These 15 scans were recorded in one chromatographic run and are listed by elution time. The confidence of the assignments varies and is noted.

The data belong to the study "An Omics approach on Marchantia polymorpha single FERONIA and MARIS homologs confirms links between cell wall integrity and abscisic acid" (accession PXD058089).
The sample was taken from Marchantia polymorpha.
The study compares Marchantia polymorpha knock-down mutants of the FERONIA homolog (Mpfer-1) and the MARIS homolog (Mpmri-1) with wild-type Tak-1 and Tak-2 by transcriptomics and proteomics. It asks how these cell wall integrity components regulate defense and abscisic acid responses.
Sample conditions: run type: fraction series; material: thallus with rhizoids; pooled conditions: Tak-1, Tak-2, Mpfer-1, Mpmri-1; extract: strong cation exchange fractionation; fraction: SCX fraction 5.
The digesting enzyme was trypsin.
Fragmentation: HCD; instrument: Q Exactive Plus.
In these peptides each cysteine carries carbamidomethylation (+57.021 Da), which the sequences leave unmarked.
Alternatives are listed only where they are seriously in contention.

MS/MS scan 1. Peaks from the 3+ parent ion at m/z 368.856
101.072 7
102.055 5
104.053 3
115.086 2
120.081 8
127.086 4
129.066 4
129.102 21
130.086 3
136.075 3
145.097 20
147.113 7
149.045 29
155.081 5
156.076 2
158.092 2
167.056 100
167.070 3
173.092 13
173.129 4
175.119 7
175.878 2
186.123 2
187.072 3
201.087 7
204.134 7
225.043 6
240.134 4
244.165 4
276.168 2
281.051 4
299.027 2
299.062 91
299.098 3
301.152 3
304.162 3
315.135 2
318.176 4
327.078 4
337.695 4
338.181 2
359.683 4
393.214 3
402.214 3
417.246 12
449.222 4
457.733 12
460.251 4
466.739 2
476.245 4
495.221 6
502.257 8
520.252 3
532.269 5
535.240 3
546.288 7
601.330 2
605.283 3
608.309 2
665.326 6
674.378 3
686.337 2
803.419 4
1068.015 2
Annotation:
- 147.113: y1
- 204.134: y2
- 318.176: y3
- 417.246: y4
- 546.288: y5
- 674.378: y6
- 337.695: y6(2+)
- 803.419: y7
- 402.214: y7(2+)
- 466.739: y8(2+)
- 502.257: y9(2+)
- 173.092: b2
- 129.102: y1-18
- 130.086: y1-17
- 186.123: y2-18
- 301.152: y3-17
- 393.214: y7-18(2+)
- 457.733: y8-18(2+)
- 155.081: b2-18
- 145.097: a2
- 102.055: Imm-E
Sequence: TAEEKEVNGK 99%
Formula: C45H77N13O19; Matched intensity: 29%

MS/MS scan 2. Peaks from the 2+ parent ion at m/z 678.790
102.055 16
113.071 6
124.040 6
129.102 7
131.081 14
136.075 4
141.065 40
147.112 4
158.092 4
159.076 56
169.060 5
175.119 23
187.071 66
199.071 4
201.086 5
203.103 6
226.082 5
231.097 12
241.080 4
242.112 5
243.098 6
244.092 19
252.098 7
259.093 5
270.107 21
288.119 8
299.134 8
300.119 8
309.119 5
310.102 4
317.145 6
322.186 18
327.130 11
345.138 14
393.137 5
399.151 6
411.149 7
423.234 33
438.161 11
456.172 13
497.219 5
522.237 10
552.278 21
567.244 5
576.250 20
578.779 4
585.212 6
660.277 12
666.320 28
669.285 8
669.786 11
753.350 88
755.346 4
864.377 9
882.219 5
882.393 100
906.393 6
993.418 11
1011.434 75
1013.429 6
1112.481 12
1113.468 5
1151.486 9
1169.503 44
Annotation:
- 175.119: y1
- 322.186: y2
- 423.234: y3
- 552.278: y4
- 666.320: y5
- 753.350: y6
- 882.393: y7
- 1011.434: y8
- 1112.481: y9
- 1169.503: y10
- 187.071: b2
- 244.092: b3
- 345.138: b4
- 158.092: y1-17
- 864.377: y7-18
- 993.418: y8-18
- 497.219: y8-18(2+)
- 1151.486: y10-18
- 576.250: y10-18(2+)
- 169.060: b2-18
- 226.082: b3-18
- 327.130: b4-18
- 456.172: b5-18
- 585.212: b6-18
- 159.076: a2
- 317.145: a4
- 669.285: precursor-18(2+)
- 203.103: internal-TE-28
- 231.097: internal-TE
- 241.080: internal-EE-18
- 259.093: internal-EE
- 270.107: internal-EGT-18
- 288.119: internal-EGT
- 102.055: Imm-E
- 669.786: precursor-18(2+) iso1
Sequence: GEGTEESNETFR isolated at M+1 99%
Formula: C54H82N16O25; Matched intensity: 78%

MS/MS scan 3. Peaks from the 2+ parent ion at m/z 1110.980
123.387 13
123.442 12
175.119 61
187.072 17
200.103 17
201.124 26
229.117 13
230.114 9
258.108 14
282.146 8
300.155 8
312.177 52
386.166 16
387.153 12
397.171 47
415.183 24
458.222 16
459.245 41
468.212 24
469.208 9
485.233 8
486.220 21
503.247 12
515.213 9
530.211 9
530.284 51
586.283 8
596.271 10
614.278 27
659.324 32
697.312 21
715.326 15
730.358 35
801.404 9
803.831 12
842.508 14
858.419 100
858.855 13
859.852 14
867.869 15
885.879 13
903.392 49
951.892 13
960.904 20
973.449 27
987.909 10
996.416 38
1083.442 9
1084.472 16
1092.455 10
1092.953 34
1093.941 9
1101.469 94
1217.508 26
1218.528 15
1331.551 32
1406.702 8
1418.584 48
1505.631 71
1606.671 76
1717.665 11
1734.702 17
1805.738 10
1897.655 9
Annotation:
- 175.119: y1
- 312.177: y2
- 459.245: y3
- 530.284: y4
- 659.324: y5
- 730.358: y6
- 801.404: y7
- 858.419: y8
- 973.449: y9
- 1217.508: y11
- 1331.551: y12
- 1418.584: y13
- 1505.631: y14
- 1606.671: y15
- 803.831: y15(2+)
- 1734.702: y16
- 867.869: y16(2+)
- 1805.738: y17
- 903.392: y17(2+)
- 960.904: y18(2+)
- 996.416: y19(2+)
- 229.117: b2
- 300.155: b3
- 415.183: b4
- 486.220: b5
- 614.278: b6
- 715.326: b7
- 1084.472: y10-18
- 858.855: y16-18(2+)
- 951.892: y18-18(2+)
- 987.909: y19-17(2+)
- 282.146: b3-18
- 397.171: b4-18
- 468.212: b5-18
- 596.271: b6-18
- 697.312: b7-18
- 201.124: a2
- 458.222: a5
- 586.283: a6
- 1101.469: precursor-18(2+)
- 187.072: internal-AD
- 200.103: internal-AQ
- 230.114: internal-QT
- 258.108: internal-ADA
- 386.166: internal-ADAQ
Sequence: EVADAQTSSNDEDGAAEAFHR isolated at M+1 99%
Formula: C89H134N28O39; Matched intensity: 85%

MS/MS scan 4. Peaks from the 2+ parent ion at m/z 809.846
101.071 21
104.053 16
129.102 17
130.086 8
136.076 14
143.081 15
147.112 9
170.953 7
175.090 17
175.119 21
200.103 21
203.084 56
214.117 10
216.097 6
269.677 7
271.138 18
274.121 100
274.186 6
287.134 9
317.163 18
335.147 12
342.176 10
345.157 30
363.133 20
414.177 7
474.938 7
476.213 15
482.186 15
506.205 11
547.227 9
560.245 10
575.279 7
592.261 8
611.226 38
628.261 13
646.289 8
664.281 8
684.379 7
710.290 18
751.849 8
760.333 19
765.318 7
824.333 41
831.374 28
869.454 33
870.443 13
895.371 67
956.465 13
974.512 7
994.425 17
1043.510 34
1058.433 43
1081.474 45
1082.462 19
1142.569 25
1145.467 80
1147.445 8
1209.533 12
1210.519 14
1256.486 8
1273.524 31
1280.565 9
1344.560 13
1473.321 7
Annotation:
- 175.119: y1
- 335.147: y2
- 482.186: y3
- 611.226: y4
- 710.290: y5
- 824.333: y6
- 895.371: y7
- 1058.433: y8
- 1145.467: y9
- 1273.524: y10
- 1344.560: y11
- 203.084: b2
- 274.121: b3
- 345.157: b4
- 560.245: b6
- 547.227: y4-64
- 760.333: y6-64
- 831.374: y7-64
- 1081.474: y9-64
- 1209.533: y10-64
- 1256.486: y10-17
- 628.261: y10-18(2+)
- 1280.565: y11-64
- 175.090: a2
- 317.163: a4
- 143.081: internal-AA
- 200.103: internal-AQ
- 214.117: internal-NV
- 216.097: internal-QS
- 271.138: internal-AAQ
- 287.134: internal-AQS
- 342.176: internal-AAAQ
- 101.071: Imm-Q
- 104.053: Imm-M
- 136.076: Imm-Y
Sequence: MAAAQSYANVEM(ox)CR isolated at M+1 99%
Formula: C64H104N20O23S3; Matched intensity: 71%

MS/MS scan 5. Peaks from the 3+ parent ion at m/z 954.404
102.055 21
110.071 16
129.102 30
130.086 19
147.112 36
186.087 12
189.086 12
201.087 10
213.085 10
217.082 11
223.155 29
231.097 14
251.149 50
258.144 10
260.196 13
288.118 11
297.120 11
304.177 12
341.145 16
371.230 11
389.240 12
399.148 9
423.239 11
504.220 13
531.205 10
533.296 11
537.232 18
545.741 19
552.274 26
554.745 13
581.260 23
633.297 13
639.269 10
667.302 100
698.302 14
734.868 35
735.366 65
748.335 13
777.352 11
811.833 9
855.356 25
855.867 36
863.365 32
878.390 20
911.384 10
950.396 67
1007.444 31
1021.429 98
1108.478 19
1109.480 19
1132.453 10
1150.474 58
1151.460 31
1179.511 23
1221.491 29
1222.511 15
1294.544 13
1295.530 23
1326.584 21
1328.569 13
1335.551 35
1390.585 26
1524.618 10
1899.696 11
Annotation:
- 147.112: y1
- 260.196: y2
- 389.240: y3
- 633.297: y5
- 748.335: y6
- 863.365: y7
- 950.396: y8
- 1021.429: y9
- 1150.474: y10
- 1221.491: y11
- 1335.551: y12
- 251.149: b2
- 423.239: b4
- 552.274: b5
- 667.302: b6
- 878.390: b8
- 1007.444: b9
- 504.220: b9(2+)
- 1108.478: b10
- 554.745: b10(2+)
- 1179.511: b11
- 1294.544: b12
- 698.302: b13(2+)
- 1524.618: b14
- 855.356: b16(2+)
- 129.102: y1-18
- 130.086: y1-17
- 371.230: y3-18
- 1132.453: y10-18
- 304.177: b3-18
- 545.741: b10-18(2+)
- 581.260: b11-18(2+)
- 639.269: b12-17(2+)
- 911.384: b17-17(2+)
- 223.155: a2
- 186.087: internal-NA
- 189.086: internal-DT-28
- 201.087: internal-AE
- 213.085: internal-DP
- 217.082: internal-DT
- 231.097: internal-TE
- 288.118: internal-TAD
- 341.145: internal-PNE
- 102.055: Imm-E
- 110.071: Imm-H
- 1109.480: b10 iso1
Sequence: HIATEDPNETADTENAEASDDEDEIK isolated at M+2 99%
Formula: C114H175N31O55; Matched intensity: 75%

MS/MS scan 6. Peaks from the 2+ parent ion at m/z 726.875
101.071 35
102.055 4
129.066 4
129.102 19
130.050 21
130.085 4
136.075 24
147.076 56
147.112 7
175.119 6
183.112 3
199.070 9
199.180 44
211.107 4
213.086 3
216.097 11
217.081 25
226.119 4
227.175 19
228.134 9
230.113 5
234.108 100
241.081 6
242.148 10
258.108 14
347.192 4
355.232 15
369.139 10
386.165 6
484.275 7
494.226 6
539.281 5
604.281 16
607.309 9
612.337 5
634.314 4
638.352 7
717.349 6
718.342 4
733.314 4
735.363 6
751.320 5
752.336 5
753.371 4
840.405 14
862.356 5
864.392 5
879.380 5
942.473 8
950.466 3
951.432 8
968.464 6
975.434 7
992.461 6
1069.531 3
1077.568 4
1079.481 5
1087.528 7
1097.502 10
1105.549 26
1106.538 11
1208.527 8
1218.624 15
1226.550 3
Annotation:
- 147.076: y1
- 234.108: y2
- 347.192: y3
- 638.352: y5
- 753.371: y6
- 840.405: y7
- 968.464: y8
- 1097.502: y9
- 227.175: b2
- 355.232: b3
- 484.275: b4
- 612.337: b5
- 1105.549: b9
- 1218.624: b10
- 129.066: y1-18
- 130.050: y1-17
- 216.097: y2-18
- 217.081: y2-17
- 735.363: y6-18
- 950.466: y8-18
- 951.432: y8-17
- 1208.527: y10-17
- 604.281: y10-18(2+)
- 1087.528: b9-18
- 199.180: a2
- 230.113: internal-QE-28
- 242.148: internal-LQ
- 258.108: internal-QE
- 386.165: internal-QEQ
- 494.226: internal-SDKY
- 101.071: Imm-Q
- 102.055: Imm-E
- 136.075: Imm-Y
Sequence: LLQEQSDKYISQ isolated at M+1 99%
Formula: C63H102N16O23; Matched intensity: 75%

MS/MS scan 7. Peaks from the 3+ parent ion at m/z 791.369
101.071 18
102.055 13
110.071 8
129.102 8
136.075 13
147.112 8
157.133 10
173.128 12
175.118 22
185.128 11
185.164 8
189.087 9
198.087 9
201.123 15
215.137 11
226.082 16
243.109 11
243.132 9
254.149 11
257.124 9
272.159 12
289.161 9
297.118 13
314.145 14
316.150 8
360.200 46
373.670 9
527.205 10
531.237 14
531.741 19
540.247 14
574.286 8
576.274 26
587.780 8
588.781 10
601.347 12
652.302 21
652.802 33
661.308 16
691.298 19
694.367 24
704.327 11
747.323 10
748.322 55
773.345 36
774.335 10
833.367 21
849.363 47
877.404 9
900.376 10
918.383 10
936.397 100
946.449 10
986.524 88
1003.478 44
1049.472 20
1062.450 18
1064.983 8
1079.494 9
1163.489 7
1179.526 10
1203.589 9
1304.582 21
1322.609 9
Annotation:
- 175.118: y1
- 289.161: y3
- 360.200: y4
- 576.274: y6
- 691.298: y7
- 748.322: y8
- 849.363: y9
- 936.397: y10
- 1049.472: y11
- 243.109: b2
- 314.145: b3
- 1079.494: b10
- 540.247: b10(2+)
- 661.308: b12(2+)
- 918.383: y10-18
- 226.082: b2-17
- 297.118: b3-17
- 747.323: b7-17
- 373.670: b7-18(2+)
- 946.449: b9-18
- 1062.450: b10-17
- 531.237: b10-18(2+)
- 531.741: b10-17(2+)
- 587.780: b11-18(2+)
- 1304.582: b12-17
- 652.302: b12-18(2+)
- 652.802: b12-17(2+)
- 101.071: a1
- 173.128: internal-IS-28
- 189.087: internal-ST
- 201.123: internal-IS
- 215.137: internal-LE-28
- 243.132: internal-LE
- 257.124: internal-AQG
- 316.150: internal-ISD
- 102.055: Imm-E
- 110.071: Imm-H
Sequence: QNAQGQHISDLEISTGDTDAGGR isolated at M+2 99%
Formula: C94H152N32O40; Matched intensity: 63%

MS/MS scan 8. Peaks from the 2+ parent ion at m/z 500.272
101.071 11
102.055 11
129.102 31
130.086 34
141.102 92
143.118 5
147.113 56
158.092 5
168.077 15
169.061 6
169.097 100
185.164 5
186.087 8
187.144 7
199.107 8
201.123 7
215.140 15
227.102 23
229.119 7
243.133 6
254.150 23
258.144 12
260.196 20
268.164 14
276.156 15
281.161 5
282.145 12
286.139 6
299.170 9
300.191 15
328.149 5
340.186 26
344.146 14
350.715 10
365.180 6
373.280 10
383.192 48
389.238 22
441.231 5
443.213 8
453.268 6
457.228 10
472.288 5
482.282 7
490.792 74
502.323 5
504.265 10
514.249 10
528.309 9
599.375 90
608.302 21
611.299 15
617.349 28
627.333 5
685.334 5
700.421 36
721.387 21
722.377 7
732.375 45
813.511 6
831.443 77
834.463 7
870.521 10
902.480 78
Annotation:
- 147.113: y1
- 276.156: y2
- 389.238: y3
- 504.265: y4
- 617.349: y5
- 732.375: y6
- 831.443: y7
- 902.480: y8
- 169.097: b2
- 268.164: b3
- 383.192: b4
- 611.299: b6
- 129.102: y1-18
- 130.086: y1-17
- 258.144: y2-18
- 365.180: b4-18
- 141.102: a2
- 201.123: internal-DL-28
- 215.140: internal-LE-28
- 229.119: internal-DL
- 243.133: internal-LE
- 286.139: internal-AVD
- 344.146: internal-DLD
- 443.213: internal-VDLD
- 457.228: internal-DLDL
- 102.055: Imm-E
Sequence: PAVDLDLEK 99%
Formula: C44H74N10O16; Matched intensity: 58%

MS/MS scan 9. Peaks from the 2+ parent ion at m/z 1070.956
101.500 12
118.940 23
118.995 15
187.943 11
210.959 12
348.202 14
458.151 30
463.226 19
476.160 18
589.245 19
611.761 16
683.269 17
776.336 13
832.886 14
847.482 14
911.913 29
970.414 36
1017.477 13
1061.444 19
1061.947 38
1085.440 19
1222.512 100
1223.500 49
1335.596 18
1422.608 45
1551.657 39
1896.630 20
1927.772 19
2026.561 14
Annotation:
- 463.226: y4
- 970.414: y8
- 1085.440: y9
- 1222.512: y10
- 611.761: y10(2+)
- 1335.596: y11
- 1422.608: y12
- 1551.657: y13
- 776.336: y13(2+)
- 832.886: y14(2+)
- 911.913: y16(2+)
- 476.160: b5
- 589.245: b6
- 458.151: b5-18
- 1061.444: precursor-18(2+)
- 1061.947: precursor-17(2+)
Sequence: DSDSALESIHDSYQESSNR isolated at M+1 99%
Formula: C85H130N26O39; Matched intensity: 67%

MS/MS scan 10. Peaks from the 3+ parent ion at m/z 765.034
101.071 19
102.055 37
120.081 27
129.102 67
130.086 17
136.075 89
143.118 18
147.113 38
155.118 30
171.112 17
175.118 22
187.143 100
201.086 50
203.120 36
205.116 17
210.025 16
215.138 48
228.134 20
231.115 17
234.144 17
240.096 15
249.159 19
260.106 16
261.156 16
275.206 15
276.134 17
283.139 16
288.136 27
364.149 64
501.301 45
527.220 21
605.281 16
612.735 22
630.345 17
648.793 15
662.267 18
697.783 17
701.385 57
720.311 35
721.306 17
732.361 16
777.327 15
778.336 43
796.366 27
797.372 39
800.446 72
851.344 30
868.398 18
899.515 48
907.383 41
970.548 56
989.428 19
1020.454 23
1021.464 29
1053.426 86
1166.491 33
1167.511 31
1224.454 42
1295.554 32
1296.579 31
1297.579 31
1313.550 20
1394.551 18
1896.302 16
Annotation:
- 147.113: y1
- 275.206: y2
- 501.301: y4
- 630.345: y5
- 701.385: y6
- 800.446: y7
- 899.515: y8
- 970.548: y9
- 1224.454: b10
- 612.735: b10(2+)
- 662.267: b11(2+)
- 1394.551: b12
- 697.783: b12(2+)
- 129.102: y1-18
- 130.086: y1-17
- 868.398: b8-98
- 1296.579: b12-98
- 648.793: b12-98(2+)
- 732.361: precursor-98(3+)
- 102.055: Imm-E
- 1297.579: b12-98 iso1
Sequence: S(ph)KEEESPVEEVAVVAEPEKK 75%; alternatively SKEEES(ph)PVEEVAVVAEPEKK 15%
The peaks do not settle the modification site.

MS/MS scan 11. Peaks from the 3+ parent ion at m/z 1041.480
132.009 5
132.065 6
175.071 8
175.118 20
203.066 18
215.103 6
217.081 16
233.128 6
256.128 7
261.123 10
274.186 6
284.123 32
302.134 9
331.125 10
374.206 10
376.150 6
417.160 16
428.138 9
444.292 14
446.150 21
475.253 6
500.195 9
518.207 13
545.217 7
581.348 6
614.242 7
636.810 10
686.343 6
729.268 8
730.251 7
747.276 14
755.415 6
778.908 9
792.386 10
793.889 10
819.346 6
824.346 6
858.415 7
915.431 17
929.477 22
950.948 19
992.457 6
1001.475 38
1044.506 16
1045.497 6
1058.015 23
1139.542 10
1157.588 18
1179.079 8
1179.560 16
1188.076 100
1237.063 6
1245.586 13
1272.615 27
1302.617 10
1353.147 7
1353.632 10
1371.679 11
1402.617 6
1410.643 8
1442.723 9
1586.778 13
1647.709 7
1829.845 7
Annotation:
- 175.118: y1
- 274.186: y2
- 444.292: y4
- 581.348: y5
- 755.415: y7
- 929.477: y9
- 1044.506: y10
- 1157.588: y11
- 1272.615: y12
- 636.810: y12(2+)
- 1371.679: y13
- 686.343: y13(2+)
- 1442.723: y14
- 1586.778: y16
- 793.889: y16(2+)
- 858.415: y17(2+)
- 1829.845: y18
- 915.431: y18(2+)
- 950.948: y19(2+)
- 1001.475: y20(2+)
- 1058.015: y21(2+)
- 1139.542: y22(2+)
- 1188.076: y23(2+)
- 1245.586: y24(2+)
- 1302.617: y25(2+)
- 1410.643: y27(2+)
- 203.066: b2
- 302.134: b3
- 417.160: b4
- 518.207: b5
- 747.276: b7
- 1179.560: y23-17(2+)
- 1237.063: y24-17(2+)
- 284.123: b3-18
- 500.195: b5-18
- 614.242: b6-18
- 729.268: b7-18
- 730.251: b7-17
- 175.071: a2
- 215.103: internal-VD
- 217.081: internal-DT
- 233.128: internal-PY-28
- 261.123: internal-PY
- 331.125: internal-DTN
- 374.206: internal-PYL
- 376.150: internal-DPY
- 446.150: internal-DTND
- 475.253: internal-PYLT
Sequence: DSVDTNDPYLTANEGSAVDLDSSSSHGLVR isolated at M+1 99%
Formula: C128H201N37O54; Matched intensity: 86%

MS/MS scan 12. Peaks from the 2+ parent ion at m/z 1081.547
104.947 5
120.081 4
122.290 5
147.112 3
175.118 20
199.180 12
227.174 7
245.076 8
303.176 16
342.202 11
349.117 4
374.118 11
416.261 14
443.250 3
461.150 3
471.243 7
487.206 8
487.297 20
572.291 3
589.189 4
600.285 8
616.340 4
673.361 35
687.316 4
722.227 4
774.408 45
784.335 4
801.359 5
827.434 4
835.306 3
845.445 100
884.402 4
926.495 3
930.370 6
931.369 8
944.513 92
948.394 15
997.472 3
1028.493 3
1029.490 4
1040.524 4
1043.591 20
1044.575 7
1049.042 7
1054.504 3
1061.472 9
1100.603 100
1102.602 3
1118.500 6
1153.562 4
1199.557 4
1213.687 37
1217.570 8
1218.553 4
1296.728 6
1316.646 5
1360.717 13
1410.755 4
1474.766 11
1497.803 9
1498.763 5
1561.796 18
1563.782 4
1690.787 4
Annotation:
- 175.118: y1
- 303.176: y2
- 416.261: y3
- 487.297: y4
- 616.340: y5
- 673.361: y6
- 774.408: y7
- 845.445: y8
- 944.513: y9
- 1100.603: y11
- 1213.687: y12
- 1360.717: y13
- 1474.766: y14
- 1561.796: y15
- 227.174: b2
- 342.202: b3
- 471.243: b4
- 600.285: b5
- 687.316: b6
- 801.359: b7
- 948.394: b8
- 1061.472: b9
- 1118.500: b10
- 1217.570: b11
- 1316.646: b12
- 827.434: y8-18
- 926.495: y9-18
- 1296.728: y13-64
- 1497.803: y15-64
- 784.335: b7-17
- 884.402: b8-64
- 931.369: b8-17
- 1054.504: b10-64
- 1153.562: b11-64
- 1199.557: b11-18
- 199.180: a2
- 443.250: a4
- 572.291: a5
- 1049.042: precursor-64(2+)
- 245.076: internal-DE
- 349.117: internal-SNM(ox)
- 374.118: internal-DEE
- 461.150: internal-DEES
- 487.206: internal-LDEE
Sequence: LLDEESNM(ox)LGVVATGEALQR isolated at M+1 99%
Formula: C90H153N25O34S; Matched intensity: 88%

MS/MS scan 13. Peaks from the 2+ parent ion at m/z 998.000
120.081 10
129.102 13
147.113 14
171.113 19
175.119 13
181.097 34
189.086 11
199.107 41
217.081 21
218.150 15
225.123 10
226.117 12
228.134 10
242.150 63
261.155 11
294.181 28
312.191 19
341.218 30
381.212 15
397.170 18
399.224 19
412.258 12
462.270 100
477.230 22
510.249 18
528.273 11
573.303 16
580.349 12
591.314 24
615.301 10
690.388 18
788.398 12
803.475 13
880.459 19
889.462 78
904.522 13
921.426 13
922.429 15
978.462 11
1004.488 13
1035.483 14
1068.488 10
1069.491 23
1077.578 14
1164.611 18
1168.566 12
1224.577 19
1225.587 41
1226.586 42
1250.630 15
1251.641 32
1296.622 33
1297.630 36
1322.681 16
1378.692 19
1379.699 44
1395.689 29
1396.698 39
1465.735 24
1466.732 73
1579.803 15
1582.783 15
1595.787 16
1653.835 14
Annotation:
- 147.113: y1
- 218.150: y2
- 462.270: y4
- 591.314: y5
- 690.388: y6
- 803.475: y7
- 1250.630: y11
- 1378.692: y13
- 1465.735: y14
- 217.081: b2
- 528.273: b5
- 615.301: b6
- 129.102: y1-18
- 573.303: y5-18
- 880.459: y17-17(2+)
- 397.170: b4-18
- 510.249: b5-18
- 189.086: a2
- 294.181: internal-PTL-18
- 312.191: internal-PTL
- 399.224: internal-PTLS
- 120.081: Imm-F
- 1251.641: y11 iso1
- 1379.699: y13 iso1
- 1466.732: y14 iso1
Sequence: SEPTLSGASSSWIVEPFAK isolated at M+2 99%
Formula: C90H137N21O30; Matched intensity: 41%

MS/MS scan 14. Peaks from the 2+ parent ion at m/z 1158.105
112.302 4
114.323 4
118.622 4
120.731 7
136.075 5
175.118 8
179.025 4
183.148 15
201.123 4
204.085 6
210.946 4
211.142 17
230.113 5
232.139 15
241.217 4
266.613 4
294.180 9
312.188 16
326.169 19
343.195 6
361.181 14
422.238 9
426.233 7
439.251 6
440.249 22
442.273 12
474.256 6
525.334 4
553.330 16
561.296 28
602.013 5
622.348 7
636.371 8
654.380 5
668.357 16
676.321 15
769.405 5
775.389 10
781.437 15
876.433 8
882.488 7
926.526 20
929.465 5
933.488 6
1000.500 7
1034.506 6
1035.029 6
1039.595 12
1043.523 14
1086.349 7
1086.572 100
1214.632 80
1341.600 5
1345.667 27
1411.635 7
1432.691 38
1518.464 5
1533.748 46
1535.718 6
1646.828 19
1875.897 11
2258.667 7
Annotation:
- 175.118: y1
- 232.139: y2
- 361.181: y3
- 561.296: y5
- 676.321: y6
- 775.389: y7
- 876.433: y8
- 1086.572: y10
- 1214.632: y12
- 1345.667: y13
- 1432.691: y14
- 1533.748: y15
- 1646.828: y16
- 326.169: b3
- 439.251: b4
- 668.357: b6
- 781.437: b7
- 882.488: b8
- 929.465: y18-18(2+)
- 1035.029: y20-17(2+)
- 201.123: a2
- 183.148: internal-IP-28
- 211.142: internal-IP
- 230.113: internal-TQ
- 294.180: internal-PIT-18
- 312.188: internal-PIT
- 343.195: internal-ITQ
- 440.249: internal-PITQ
- 553.330: internal-PITQL
- 654.380: internal-PITQLT
Sequence: DIPITQLTSMGAPLTVDSIEGR isolated at M+1 99%
Formula: C99H168N26O35S; Matched intensity: 73%

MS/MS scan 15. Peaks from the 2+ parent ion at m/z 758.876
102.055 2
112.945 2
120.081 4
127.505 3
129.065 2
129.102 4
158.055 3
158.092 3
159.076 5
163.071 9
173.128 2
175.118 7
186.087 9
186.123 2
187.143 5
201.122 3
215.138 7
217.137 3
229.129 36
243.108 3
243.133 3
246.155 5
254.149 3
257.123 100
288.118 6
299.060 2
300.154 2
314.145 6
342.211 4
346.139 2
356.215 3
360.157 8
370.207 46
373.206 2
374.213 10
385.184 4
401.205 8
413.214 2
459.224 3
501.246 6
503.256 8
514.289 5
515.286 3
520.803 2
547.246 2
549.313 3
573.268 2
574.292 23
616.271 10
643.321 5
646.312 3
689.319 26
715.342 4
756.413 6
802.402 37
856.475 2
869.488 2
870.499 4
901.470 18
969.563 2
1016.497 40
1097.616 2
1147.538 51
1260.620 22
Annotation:
- 175.118: y1
- 246.155: y2
- 374.213: y3
- 503.256: y4
- 574.292: y5
- 689.319: y6
- 802.402: y7
- 901.470: y8
- 1016.497: y9
- 1147.538: y10
- 1260.620: y11
- 158.055: b2
- 257.123: b3
- 370.207: b4
- 501.246: b5
- 616.271: b6
- 715.342: b7
- 158.092: y1-17
- 229.129: a3
- 342.211: a4
- 300.154: internal-IDA
- 346.139: internal-MDV
- 360.157: internal-IMD
- 459.224: internal-VIMD
- 102.055: Imm-E
Sequence: (carb)-GGVIMDVIDAEQAR 85%
Formula: C62H105N19O23S; Matched intensity: 76%